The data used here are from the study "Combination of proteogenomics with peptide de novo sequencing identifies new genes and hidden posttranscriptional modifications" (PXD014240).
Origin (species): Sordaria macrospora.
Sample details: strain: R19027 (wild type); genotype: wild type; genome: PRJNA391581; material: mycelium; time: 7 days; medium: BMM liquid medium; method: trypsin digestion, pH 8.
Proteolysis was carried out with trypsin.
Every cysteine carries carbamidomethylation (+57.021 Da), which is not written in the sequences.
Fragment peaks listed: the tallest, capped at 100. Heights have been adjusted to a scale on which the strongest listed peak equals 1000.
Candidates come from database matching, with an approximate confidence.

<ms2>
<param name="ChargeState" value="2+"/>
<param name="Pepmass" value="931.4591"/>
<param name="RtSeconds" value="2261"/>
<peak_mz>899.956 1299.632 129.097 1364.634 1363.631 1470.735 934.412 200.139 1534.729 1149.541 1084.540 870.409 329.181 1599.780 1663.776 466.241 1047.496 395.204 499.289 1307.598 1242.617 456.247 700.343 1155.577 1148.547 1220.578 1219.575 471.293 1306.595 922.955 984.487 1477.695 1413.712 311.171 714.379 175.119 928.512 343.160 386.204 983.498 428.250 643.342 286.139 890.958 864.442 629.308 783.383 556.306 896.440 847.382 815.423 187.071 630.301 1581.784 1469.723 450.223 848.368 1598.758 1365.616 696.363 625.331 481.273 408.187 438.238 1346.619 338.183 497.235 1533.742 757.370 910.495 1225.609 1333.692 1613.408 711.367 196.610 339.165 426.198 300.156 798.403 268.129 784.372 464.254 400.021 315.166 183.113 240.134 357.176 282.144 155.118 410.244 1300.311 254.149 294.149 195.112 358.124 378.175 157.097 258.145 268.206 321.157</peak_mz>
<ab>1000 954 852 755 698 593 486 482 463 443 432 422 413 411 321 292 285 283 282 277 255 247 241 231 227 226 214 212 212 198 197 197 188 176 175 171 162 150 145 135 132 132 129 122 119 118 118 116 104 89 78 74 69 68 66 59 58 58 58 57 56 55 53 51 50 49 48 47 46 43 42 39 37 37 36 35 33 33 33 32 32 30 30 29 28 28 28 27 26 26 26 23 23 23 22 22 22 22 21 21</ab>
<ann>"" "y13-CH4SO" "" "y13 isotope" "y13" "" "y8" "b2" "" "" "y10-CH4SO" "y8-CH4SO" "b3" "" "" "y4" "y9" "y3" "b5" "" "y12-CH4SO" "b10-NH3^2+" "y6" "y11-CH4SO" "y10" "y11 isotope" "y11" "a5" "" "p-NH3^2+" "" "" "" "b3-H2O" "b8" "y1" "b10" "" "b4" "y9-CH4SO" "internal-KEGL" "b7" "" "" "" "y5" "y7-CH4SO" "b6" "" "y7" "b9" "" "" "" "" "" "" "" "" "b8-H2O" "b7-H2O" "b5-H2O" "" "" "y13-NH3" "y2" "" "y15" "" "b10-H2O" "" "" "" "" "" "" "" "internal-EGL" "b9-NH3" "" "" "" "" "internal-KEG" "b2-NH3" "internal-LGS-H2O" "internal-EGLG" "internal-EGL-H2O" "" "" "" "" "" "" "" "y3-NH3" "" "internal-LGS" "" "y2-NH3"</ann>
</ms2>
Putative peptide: AKEGLGSATLSM(ox)AYAGYR (99%)
Mods: oxidation on M12 | Formula: C80H128N22O27S | Calculated monoisotopic mass: 1860.9040 Da | Intensity explained: 59% | Cleavages seen: 16 of 17 | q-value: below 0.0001 | Protein: Malate dehydrogenase (SMACR_07106, A0A8S8ZPP0) | Residues: 219-236 | Species: Sordaria macrospora | Observed mass: 1860.904 Da